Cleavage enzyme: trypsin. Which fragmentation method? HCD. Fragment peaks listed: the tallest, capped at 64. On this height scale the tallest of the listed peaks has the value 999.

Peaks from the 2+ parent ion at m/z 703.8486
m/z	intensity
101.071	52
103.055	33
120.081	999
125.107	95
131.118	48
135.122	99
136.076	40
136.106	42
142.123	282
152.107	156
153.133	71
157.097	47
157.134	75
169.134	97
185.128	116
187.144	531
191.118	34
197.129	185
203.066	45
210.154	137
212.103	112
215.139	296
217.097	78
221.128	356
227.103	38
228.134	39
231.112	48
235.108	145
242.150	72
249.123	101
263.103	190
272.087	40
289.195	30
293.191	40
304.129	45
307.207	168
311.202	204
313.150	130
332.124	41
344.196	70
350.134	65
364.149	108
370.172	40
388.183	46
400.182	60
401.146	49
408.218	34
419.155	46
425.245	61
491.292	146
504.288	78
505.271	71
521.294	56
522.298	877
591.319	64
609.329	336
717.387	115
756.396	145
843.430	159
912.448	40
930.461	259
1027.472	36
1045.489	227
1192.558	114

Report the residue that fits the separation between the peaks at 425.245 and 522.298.
Measured gap 97.053 versus residue mass 97.053: a match to proline (P).

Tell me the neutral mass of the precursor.
Using (m/z − 1.00728) × 2, the mass is 1405.683 Da.

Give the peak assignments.
153.133: y_1
210.154: y_2
311.202: y_3
425.245: y_4
522.298: y_5
609.329: y_6
756.396: y_7
843.430: y_8
930.461: y_9
1045.489: y_10
1192.558: y_11
215.139: b_2
135.122: y_1-H2O
136.106: y_1-NH3
293.191: y_3-H2O
408.218: y_4-NH3
504.288: y_5-H2O
505.271: y_5-NH3
591.319: y_6-H2O
912.448: y_9-H2O
1027.472: y_10-H2O
197.129: b_2-H2O
344.196: b_3-H2O
187.144: a_2
203.066: int DS
212.103: int PN
217.097: int SF-H2O
221.128: int TF-CO
231.112: int TF-H2O
235.108: int SF
249.123: int TF
263.103: int FD
313.150: int PNT
332.124: int FDS-H2O
350.134: int FDS
364.149: int TFD
370.172: int PNTG
400.182: int SPNT
120.081: Imm-F

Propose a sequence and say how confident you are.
{"LTFDSSFSPNTGK[Label:13C(6)]": "very strong"}

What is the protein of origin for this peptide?
Non-selective voltage-gated ion channel VDAC1 (Vdac1, Q60932), residues 110 to 122.